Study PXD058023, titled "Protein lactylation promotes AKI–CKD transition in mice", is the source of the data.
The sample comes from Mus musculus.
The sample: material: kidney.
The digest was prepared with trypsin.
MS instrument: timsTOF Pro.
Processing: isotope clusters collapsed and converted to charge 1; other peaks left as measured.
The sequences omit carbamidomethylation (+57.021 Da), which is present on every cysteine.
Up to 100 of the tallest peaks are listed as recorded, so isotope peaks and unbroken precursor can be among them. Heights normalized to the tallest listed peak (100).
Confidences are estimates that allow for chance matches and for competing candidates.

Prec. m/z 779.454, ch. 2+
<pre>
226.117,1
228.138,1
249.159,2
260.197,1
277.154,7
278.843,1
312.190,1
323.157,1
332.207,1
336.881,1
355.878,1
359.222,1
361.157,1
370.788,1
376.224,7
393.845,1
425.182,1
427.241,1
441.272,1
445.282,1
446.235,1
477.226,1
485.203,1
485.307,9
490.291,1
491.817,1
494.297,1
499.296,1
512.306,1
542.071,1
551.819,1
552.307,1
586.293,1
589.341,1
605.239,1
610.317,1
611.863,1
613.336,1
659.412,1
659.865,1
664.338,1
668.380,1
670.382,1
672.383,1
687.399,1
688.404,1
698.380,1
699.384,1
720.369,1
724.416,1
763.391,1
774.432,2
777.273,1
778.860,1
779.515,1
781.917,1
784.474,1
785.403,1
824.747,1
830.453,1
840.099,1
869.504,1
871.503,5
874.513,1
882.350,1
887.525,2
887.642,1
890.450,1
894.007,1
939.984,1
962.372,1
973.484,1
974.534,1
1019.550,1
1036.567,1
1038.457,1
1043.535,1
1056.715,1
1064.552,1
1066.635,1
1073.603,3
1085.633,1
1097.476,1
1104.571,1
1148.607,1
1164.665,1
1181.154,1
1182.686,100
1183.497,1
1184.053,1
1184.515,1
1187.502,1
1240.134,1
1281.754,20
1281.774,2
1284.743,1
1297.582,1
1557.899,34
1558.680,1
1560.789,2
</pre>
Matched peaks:
260.197 → y(2) +IK
485.307 → y(4) +PQ
784.474 → y(6) +LW
871.503 → y(7) +S
1085.633 → y(8) +K[+86.0368]
1182.686 → y(9) +P
1281.754 → y(10) +V
277.154 → b(2) +LY
376.224 → b(3) +V
774.432 → b(6) +PK[+86.0368]S
887.525 → b(7) +L
1073.603 → b(8) +W
670.382 → b(5)-NH3
869.504 → b(7)-H2O
249.159 → a(2)
1557.899 → p
226.117 → internal PQ
312.190 → internal PK[+86.0368]
512.306 → internal PK[+86.0368]SL
What it could be:
- LYVPK[+86.0368]SLWPQIK	90%
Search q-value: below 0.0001 | Source protein: Delta-1-pyrroline-5-carboxylate dehydrogenase, mitochondrial (Aldh4a1, Q8CHT0) | Location: 353-364 | Protein's organism: Mus musculus | Neutral mass: 1556.893 Da | Stretches of unproven order: L1-Y2, P9-Q10, I11-K12